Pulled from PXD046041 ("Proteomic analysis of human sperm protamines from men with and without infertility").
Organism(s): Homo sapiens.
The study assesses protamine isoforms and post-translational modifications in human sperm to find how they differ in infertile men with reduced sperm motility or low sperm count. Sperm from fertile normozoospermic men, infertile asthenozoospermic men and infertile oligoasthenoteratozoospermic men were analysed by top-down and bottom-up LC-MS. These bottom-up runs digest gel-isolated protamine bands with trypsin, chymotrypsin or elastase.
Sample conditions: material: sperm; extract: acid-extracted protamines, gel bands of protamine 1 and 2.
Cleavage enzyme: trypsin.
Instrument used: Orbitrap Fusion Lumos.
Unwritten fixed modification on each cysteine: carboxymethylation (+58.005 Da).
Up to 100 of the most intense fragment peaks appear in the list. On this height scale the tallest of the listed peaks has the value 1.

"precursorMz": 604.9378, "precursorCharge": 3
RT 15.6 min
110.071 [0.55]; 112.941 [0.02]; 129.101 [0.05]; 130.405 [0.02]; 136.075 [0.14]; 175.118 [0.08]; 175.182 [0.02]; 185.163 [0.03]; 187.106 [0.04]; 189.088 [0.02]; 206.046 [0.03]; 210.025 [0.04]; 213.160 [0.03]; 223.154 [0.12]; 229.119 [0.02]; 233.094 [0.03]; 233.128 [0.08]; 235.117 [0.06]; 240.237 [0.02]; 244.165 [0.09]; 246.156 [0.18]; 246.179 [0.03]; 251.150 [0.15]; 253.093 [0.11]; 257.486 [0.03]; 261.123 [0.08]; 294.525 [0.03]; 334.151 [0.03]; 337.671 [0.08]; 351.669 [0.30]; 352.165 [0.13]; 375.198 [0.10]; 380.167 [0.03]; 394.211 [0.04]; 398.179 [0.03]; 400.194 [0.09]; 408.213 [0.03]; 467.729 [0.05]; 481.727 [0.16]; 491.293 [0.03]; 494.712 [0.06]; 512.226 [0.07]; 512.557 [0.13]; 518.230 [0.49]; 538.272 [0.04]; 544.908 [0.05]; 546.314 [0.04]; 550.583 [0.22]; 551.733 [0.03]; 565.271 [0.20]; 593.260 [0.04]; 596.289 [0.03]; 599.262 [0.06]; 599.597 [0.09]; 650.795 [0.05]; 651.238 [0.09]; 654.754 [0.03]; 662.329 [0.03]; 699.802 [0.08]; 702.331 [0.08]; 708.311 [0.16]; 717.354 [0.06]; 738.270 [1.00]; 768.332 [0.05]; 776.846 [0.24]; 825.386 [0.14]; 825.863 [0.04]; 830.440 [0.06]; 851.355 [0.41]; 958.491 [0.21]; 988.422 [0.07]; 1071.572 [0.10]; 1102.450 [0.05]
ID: YPHDVVNHLSCDEAR
Reliability: almost certain, 99%
Elemental formula: C76H113N23O27S; Precursor mass error: +1.0 ppm; Explained intensity: 68%; Backbone bonds with an ion: 12 of 14; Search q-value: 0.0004; Protein: Sperm acrosome-associated protein 9 (SPACA9, Q96E40); Location: 117-131; Stretches of unproven order: C11-D12
What each peak is:
175.118  y1
246.156  y2
375.198  y3
651.238  y5
738.270  y6
851.355  y7
988.422  y8
494.712  y8^2
1102.450  y9
551.733  y9^2
650.795  y11^2
708.311  y12^2
776.846  y13^2
518.230  y13^3
550.583  y14^3
261.123  b2
398.179  b3
825.386  b7
481.727  b8^2
538.272  b9^2
699.802  y12-17^2
768.332  y13-17^2
380.167  b3-18
233.128  a2
599.262  precursor-17^3
223.154  internal HL-28
235.117  internal PH
251.150  internal HL
253.093  internal HD
110.071  imm H
136.075  imm Y
599.597  precursor-17^3 isotope